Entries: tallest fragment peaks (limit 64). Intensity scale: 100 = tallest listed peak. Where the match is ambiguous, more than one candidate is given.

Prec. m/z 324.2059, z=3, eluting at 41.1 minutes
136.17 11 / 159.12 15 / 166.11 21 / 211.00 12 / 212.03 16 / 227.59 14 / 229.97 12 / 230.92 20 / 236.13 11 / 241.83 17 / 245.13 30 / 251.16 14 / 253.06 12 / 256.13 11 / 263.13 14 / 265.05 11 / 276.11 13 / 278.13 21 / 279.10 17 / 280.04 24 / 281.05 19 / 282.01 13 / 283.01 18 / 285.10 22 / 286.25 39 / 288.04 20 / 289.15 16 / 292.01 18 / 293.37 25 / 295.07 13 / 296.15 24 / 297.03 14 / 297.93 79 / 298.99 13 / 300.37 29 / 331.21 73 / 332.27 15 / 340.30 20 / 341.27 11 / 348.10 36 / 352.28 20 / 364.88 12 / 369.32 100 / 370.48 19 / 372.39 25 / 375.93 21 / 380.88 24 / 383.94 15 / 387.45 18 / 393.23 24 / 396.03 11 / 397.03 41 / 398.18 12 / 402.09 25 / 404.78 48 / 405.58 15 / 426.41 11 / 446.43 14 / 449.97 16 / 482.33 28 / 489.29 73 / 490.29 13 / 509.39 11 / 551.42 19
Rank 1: RVIISAPSK [0.99]
Mods: none | Monoisotopic mass: 969.5971 Da | Mass error: -1.3 ppm | Intensity explained: 25% | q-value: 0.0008 | Precursor neutral mass: 969.596 Da
Fragment annotation: {"331.21": "y3", "489.29": "y5", "245.13": "y5 2+", "256.13": "b2", "482.33": "b4", "241.83": "b4 2+", "352.28": "b3-NH3", "369.32": "b3 or b7 2+", "490.29": "y5 M+1"}

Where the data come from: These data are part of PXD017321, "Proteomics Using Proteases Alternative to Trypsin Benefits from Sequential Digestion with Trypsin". The sample was sourced from Schizosaccharomyces pombe OY26. Sample details: strain: oy26; material: whole cell lysate; extract: in-gel digest with AspN. Protease: Asp-N. Instrument: LTQ Orbitrap Elite; fragmentation: CID. Expect fragment mass errors of up to 0.5 m/z.